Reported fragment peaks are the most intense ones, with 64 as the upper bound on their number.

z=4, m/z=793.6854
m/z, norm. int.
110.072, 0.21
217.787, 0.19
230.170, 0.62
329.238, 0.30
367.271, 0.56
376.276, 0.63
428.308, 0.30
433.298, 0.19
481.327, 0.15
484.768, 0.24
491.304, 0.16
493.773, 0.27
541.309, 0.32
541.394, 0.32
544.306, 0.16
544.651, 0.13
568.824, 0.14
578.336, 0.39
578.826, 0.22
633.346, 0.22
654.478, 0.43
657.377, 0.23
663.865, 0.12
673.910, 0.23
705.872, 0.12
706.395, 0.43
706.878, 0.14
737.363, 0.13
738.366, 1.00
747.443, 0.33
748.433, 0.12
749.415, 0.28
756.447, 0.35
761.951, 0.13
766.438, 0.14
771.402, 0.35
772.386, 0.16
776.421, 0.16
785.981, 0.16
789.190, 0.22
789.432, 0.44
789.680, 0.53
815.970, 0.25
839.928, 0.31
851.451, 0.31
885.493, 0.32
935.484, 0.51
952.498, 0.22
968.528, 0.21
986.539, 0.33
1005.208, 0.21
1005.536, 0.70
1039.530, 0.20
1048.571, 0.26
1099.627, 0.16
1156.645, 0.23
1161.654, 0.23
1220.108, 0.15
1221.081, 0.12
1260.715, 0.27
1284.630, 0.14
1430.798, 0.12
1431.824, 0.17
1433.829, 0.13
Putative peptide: [TMT6plex]-EK[TMT6plex]YQEEFEHFQQELDK[TMT6plex]K[TMT6plex] (99%)
Explained intensity: 31%; Backbone bonds with an ion: 9 of 16; Protein's organism: Rattus norvegicus; Neutral mass: 3170.712 Da; Order taken from the database: E1-E5, Q11-E13, L14-D15
Peak assignments:
imm(H): 110.07
tag ion: 230.17
y(2)++: 367.27
y(1)+: 376.28
y(4)++: 481.33
b(5)++: 568.82
b(6)++: 633.35
y(7)++: 673.91
b(7)++: 706.88
y(8)++: 747.44
b(8)++: 771.40
parent-H2O++++: 789.19
parent-NH3++++: 789.43
parent-NH3++++ iso1: 789.68
y(9)++: 815.97
b(9)++: 839.93
b(15)++: 1220.11

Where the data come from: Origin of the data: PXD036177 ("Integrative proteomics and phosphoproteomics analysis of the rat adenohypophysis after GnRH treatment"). The sample was obtained from Rattus norvegicus. Conditions of this sample: material: adenohypophysis; multiplexed conditions: negative control and GnRH (gonadorelin) treated. Digested with trypsin. MS2 spectra: HCD, acquired on Q Exactive HF.